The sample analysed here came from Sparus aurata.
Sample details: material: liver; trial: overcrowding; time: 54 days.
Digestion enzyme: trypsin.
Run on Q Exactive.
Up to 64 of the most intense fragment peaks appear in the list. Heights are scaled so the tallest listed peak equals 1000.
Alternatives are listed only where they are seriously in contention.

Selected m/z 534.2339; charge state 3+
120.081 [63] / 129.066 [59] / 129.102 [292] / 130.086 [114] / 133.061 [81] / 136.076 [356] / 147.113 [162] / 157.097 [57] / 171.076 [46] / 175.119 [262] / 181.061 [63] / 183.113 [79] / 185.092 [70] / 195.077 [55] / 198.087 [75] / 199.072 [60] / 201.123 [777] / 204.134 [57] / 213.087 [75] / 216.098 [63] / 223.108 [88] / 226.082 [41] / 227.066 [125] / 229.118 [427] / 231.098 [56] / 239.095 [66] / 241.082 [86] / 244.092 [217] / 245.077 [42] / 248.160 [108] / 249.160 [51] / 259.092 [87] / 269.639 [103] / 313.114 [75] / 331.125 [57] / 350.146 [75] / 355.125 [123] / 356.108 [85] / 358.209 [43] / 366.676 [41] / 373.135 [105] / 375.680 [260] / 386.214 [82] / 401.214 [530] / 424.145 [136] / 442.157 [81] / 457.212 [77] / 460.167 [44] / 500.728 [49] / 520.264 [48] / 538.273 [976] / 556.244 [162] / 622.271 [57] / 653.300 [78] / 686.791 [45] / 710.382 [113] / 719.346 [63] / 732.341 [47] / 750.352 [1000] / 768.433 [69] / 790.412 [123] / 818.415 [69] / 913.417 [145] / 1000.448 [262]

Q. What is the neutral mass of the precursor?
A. The calculation (m/z − 1.00728) × 3 returns 1599.680 Da.

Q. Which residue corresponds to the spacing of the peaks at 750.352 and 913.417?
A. The peaks are 163.065 apart, matching tyrosine (Y) with residue mass 163.063.

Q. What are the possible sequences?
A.
1. VEEDQSYPDHPER [99%]

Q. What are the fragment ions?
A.
mz,ion
175.12,y1
401.21,y3
538.27,y4
269.64,y4^2+
653.30,y5
750.35,y6
375.68,y6^2+
913.42,y7
457.21,y7^2+
1000.45,y8
500.73,y8^2+
622.27,y10^2+
686.79,y11^2+
229.12,b2
520.26,y4-H2O
732.34,y6-H2O
366.68,y6-H2O^2+
556.24,y9-NH3^2+
201.12,a2
185.09,int(PD-CO)
198.09,int(QS-H2O)
213.09,int(PD)
216.10,int(QS)
227.07,int(ED-H2O)
231.10,int(EE-CO)
241.08,int(EE-H2O)
244.09,int(DQ)
245.08,int(ED)
259.09,int(EE)
313.11,int(DQS-H2O)
331.13,int(DQS)
350.15,int(PDH)
355.13,int(EDQ-H2O)
373.14,int(EDQ)
460.17,int(EDQS)
136.08,immonium Y